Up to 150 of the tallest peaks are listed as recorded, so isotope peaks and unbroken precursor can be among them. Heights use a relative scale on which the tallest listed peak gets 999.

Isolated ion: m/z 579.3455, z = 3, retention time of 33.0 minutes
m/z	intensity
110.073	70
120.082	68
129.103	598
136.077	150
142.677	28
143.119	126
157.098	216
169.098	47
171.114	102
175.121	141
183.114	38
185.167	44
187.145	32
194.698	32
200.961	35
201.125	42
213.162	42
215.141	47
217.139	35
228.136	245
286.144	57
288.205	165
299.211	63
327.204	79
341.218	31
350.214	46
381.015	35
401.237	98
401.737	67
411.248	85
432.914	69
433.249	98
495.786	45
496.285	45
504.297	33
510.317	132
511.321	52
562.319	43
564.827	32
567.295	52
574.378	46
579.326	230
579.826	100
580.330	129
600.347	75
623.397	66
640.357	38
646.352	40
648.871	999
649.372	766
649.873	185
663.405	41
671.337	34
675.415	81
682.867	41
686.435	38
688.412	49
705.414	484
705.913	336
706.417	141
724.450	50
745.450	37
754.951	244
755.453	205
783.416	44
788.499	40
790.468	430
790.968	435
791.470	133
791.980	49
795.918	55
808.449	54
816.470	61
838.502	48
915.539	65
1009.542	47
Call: GVAVLPAVLDDRLEIR, probability 99%
Modifications: none
Theoretical neutral mass: 1734.9992 Da
Mass error: +8.9 ppm
Matched intensity: 70%
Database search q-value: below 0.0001
Protein: Lipid II isoglutaminyl synthase (glutamine-hydrolyzing) subunit GatD (gatD, A0A8S0WMP7)
Residues: 275-290
Organism: Acididesulfobacillus acetoxydans
Order not fixed by the main ion series: G1-V2, V8-D10, R12-E14
Assignments:
175.121: y1
288.205: y2
686.435: y5
401.237: y6^2
564.827: y9^2
600.347: y10^2
648.871: y11^2
705.414: y12^2
754.951: y13^2
790.468: y14^2
157.098: b2
228.136: b3
327.204: b4
640.357: y11-NH3^2
129.103: a2
299.211: a4
143.119: int VA-CO
169.098: int PA
171.114: int VA
185.167: int VL-CO
213.162: int VL
401.737: y6^2 M+1
649.372: y11^2 M+1
649.873: y11^2 M+2
705.913: y12^2 M+1
706.417: y12^2 M+2
755.453: y13^2 M+1
790.968: y14^2 M+1
791.470: y14^2 M+2

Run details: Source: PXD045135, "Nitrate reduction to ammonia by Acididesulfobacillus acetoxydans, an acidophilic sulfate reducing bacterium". The sample material stems from Acididesulfobacillus acetoxydans. Sample conditions: strain: DSM 29876; material: cells; medium: anoxic basal medium with glycerol and yeast extract; time: mid-exponential phase; treatment: nitrate as electron acceptor (20 mM nitrate). The enzyme used for digestion was trypsin. Recorded with HCD fragmentation (instrument: Orbitrap Exploris 480).